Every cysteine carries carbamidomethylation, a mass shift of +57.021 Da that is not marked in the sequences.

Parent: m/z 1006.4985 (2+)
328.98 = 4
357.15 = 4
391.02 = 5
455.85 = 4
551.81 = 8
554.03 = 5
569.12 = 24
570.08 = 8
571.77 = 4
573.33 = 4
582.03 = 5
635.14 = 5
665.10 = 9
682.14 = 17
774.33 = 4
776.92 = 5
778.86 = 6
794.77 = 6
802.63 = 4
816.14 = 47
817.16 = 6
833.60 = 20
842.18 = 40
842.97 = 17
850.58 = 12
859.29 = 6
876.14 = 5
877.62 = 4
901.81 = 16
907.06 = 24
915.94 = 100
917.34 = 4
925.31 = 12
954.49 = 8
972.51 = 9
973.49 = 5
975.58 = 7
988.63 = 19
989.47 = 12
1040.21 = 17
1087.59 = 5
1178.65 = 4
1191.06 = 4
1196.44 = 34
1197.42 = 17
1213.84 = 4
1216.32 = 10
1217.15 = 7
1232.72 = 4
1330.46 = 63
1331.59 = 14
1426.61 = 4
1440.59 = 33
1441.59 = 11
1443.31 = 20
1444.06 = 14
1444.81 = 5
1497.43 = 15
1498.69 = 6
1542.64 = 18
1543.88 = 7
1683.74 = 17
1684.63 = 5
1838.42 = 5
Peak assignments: 816.14 -> y7, 972.51 -> y8 +R, 1216.32 -> y10 +ED, 1330.46 -> y11 +N, 1443.31 -> y12 +I, 1542.64 -> y13 +V, 357.15 -> b3 +IEN, 569.12 -> b5 +IV, 682.14 -> b6 +I, 925.31 -> b8 +NE, 1040.21 -> b9 +D, 1196.44 -> b10 +R, 1440.59 -> b12 +PF, 1497.43 -> b13 +G, 1683.74 -> b15 +GE, 842.18 -> b15²⁺, 915.94 -> b16²⁺ +F, 554.03 -> y5-H2O, 665.10 -> b6-NH3, 570.08 -> b5 iso1, 817.16 -> y7 iso1, 973.49 -> y8 iso1, 1197.42 -> b10 iso1, 1217.15 -> y10 iso1, 1331.59 -> y11 iso1, 1441.59 -> b12 iso1, 1684.63 -> b15 iso1
Likeliest peptide: IENIVINEDRPFGGEFY (prob. 99%)
Modified residues: none; Formula: C92H134N22O29; Bond coverage: 12 of 16; From protein: Metallophosphoesterase (C8U37_10740, A0A2T5ILI5); Taxon: Trichococcus patagoniensis; Residues the ladder does not order: I1-N3, P11-F12, G14-E15

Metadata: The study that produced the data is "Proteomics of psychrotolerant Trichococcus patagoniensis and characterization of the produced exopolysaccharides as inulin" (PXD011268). The sample was taken from Trichococcus patagoniensis. Sample conditions: strain: DSM 18806T; material: cells; treatment: growth at 30 °C; extract: French press lysate, in-gel tryptic digest; fraction: gel slice c. The digest was prepared with trypsin. These are CID spectra acquired on LTQ Orbitrap. Fragments were measured at unit resolution, so match them within 0.5 m/z.